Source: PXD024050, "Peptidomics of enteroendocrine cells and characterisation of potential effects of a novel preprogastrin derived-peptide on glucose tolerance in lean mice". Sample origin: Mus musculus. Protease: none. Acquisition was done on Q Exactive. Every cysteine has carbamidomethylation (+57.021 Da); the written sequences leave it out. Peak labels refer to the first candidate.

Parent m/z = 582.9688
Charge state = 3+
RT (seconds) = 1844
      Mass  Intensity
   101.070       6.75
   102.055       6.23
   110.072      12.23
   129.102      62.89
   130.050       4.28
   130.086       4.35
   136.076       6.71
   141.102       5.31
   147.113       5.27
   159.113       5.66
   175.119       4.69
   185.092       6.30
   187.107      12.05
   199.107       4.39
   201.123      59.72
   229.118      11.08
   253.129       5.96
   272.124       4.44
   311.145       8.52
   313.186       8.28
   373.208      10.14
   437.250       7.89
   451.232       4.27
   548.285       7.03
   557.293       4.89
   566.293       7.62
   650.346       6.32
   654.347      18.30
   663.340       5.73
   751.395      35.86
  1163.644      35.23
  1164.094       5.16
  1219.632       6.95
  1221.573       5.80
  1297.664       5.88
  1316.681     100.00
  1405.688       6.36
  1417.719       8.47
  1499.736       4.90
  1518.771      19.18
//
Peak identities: 102.055 -> imm E, 129.102 -> y1-18, 130.086 -> y1-17, 147.113 -> y1, 185.092 -> int PS, 187.107 -> y3^2, 199.107 -> int TP, 201.123 -> a2, 229.118 -> b2, 373.208 -> y3, 437.250 -> int PPNK, 557.293 -> y5, 566.293 -> int PPNKE, 654.347 -> y6, 663.340 -> int PPNKEP, 751.395 -> y7, 1219.632 -> y11, 1316.681 -> y12, 1417.719 -> y13, 1518.771 -> y14
Rank 1: DITTPPNKEPPPSPEK
ID confidence: firm, 99%
PTMs: none
Formula: C77H123N19O27
Calculated mass: 1745.8836 Da
Explained intensity: 72%
Bond coverage: 9 of 15
Taxon: Mus musculus
Neutral mass: 1745.885 Da